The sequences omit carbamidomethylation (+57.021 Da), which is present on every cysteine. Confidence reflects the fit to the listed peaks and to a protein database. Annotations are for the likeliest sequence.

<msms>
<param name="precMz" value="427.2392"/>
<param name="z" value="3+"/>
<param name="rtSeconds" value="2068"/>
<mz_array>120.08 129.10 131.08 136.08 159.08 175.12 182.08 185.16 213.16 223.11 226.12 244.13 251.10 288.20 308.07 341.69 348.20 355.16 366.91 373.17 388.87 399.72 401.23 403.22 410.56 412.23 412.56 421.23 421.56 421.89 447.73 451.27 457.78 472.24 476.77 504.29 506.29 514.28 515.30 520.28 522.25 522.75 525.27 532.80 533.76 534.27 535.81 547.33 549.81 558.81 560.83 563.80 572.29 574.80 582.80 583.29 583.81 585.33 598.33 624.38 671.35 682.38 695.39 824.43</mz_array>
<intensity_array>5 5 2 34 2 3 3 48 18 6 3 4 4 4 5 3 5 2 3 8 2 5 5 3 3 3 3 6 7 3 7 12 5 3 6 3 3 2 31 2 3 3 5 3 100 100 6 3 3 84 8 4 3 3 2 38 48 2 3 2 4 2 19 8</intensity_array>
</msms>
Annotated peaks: y1 +R (175.12), y2 +L (288.20), y3 +Y (451.27), y4 +F (598.33), y5 +P (695.39), y5²⁺ (348.20), y6 +E (824.43), y7²⁺ +K (476.77), b2 +LV (213.16), b5 +DKE (585.33), b6 +P (682.38), b6²⁺ (341.69), y8-H2O²⁺ (525.27), y9-H2O²⁺ (574.80), a2 (185.16), precursor-NH3³⁺ (421.56), int(DK) (244.13), int(DKE-H2O) (355.16), int(DKE) (373.17), int(VDKE) (472.24), imm(F) (120.08), imm(Y) (136.08)
Top candidate: LVDKEPFYLR, 0.99
Modifications: none | Elemental formula: C61H94N14O16 | Theoretical neutral mass: 1278.6972 Da | Cleavages seen: 8 of 9 | Observed mass: 1278.696 Da

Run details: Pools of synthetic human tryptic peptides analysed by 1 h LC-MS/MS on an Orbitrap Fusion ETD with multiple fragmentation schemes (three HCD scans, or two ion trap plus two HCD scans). Conditions of this sample: run type: standard. Peptide fragmentation: HCD. These are synthetic peptides, not a digest.